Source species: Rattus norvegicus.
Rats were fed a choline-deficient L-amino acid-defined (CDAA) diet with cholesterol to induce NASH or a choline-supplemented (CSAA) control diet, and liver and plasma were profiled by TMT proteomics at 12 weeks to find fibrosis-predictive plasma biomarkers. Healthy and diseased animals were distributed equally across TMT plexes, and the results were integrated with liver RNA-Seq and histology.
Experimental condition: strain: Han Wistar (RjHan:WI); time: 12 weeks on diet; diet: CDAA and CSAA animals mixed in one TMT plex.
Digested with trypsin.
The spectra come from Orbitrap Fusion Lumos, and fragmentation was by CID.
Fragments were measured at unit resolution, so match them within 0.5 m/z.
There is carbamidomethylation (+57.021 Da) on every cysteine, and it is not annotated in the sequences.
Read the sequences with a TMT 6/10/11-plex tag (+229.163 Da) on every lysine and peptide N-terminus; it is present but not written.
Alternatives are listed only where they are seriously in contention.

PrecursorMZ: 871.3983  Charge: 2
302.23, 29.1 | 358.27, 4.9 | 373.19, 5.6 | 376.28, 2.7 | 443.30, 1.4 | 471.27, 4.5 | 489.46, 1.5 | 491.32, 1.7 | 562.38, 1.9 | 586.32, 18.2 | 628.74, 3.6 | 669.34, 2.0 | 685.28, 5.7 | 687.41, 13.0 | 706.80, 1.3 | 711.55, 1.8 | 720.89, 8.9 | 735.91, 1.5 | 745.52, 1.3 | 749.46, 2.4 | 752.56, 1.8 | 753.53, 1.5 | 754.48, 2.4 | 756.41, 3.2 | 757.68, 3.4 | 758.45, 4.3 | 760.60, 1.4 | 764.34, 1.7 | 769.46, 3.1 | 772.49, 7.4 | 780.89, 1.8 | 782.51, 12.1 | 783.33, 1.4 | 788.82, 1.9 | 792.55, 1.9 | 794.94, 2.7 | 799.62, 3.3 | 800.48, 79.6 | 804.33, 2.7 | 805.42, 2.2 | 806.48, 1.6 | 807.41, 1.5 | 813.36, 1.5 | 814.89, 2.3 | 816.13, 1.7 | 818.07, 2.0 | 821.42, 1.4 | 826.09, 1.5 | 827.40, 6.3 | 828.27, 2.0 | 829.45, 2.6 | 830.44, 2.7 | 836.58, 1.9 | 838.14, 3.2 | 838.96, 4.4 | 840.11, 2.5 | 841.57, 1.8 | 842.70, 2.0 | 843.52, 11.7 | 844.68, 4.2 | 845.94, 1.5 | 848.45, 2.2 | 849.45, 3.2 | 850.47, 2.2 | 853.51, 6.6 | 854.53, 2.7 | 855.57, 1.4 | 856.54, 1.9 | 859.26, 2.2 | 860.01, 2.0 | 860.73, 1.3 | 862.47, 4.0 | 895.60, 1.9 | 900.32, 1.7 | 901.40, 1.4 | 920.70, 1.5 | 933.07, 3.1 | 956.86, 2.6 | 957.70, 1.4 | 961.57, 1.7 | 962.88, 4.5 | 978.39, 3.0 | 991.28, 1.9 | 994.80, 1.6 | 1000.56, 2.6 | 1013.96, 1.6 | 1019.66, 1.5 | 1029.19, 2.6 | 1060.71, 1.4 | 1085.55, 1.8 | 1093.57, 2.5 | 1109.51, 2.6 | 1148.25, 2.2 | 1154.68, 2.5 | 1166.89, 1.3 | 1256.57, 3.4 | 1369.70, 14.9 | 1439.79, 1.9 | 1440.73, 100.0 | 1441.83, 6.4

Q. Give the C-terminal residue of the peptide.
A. W, that is, tryptophan.

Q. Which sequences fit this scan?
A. M[Oxidation]NEETGADYLAPW (0.99)

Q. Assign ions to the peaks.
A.
* 302.23 = y2
* 373.19 = y3
* 749.46 = b4
* 850.47 = b5
* 862.47 = parent-H2O++
* 978.39 = b7
* 1093.57 = b8
* 1256.57 = b9
* 1369.70 = b10
* 1440.73 = b11
* 1441.83 = b11 13C